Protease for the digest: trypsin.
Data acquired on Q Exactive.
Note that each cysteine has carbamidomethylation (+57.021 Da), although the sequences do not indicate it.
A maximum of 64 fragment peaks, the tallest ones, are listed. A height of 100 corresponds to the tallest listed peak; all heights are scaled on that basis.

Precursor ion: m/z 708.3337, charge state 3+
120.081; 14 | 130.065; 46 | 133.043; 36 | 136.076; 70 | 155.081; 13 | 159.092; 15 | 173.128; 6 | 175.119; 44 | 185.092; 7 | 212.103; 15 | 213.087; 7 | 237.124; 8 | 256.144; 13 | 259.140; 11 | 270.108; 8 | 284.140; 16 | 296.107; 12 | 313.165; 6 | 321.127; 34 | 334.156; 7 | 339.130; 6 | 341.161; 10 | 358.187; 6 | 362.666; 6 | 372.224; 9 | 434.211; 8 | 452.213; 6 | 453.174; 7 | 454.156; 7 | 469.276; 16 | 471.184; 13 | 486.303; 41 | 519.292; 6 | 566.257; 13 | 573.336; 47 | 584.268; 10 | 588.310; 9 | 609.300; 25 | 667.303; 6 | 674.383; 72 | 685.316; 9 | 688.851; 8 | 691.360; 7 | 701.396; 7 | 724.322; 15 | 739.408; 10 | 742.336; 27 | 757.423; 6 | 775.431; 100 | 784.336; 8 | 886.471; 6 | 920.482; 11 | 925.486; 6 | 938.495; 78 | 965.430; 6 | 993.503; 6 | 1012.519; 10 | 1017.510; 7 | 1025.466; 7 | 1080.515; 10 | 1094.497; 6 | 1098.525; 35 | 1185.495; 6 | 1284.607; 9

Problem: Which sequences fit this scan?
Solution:
1. NPDGSITGPWCYTTSPTLR (almost certain, 99%)

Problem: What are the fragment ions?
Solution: {"133.043": "imm(C(cam))", "136.076": "imm(Y)", "155.081": "internal-GP", "159.092": "imm(W)", "175.119": "y(1)", "185.092": "internal-SP", "212.103": "b(2)", "213.087": "internal-PD", "256.144": "internal-PW-CO", "270.108": "internal-PDG", "284.140": "internal-PW", "341.161": "internal-GPW", "372.224": "y(3)-NH3", "453.174": "b(5)-H2O", "454.156": "b(5)-NH3", "469.276": "y(4)-NH3", "471.184": "b(5)", "486.303": "y(4)", "566.257": "b(6)-H2O", "573.336": "y(5)", "584.268": "b(6)", "667.303": "b(7)-H2O", "674.383": "y(6)", "685.316": "b(7)", "724.322": "b(8)-H2O", "742.336": "b(8)", "757.423": "y(7)-H2O", "775.431": "y(7)", "920.482": "y(8)-H2O", "938.495": "y(8)", "1025.466": "b(10)", "1080.515": "y(9)-H2O", "1098.525": "y(9)", "1185.495": "b(11)", "1284.607": "y(10)"}
Likely also present: NWRDPDQTDGPGLSYLSSHIANVER (4+, m/z 707.59): y(5) 588.310, y(6) 701.396, b(6) 784.336, y(8) 925.486, y(9) 1012.519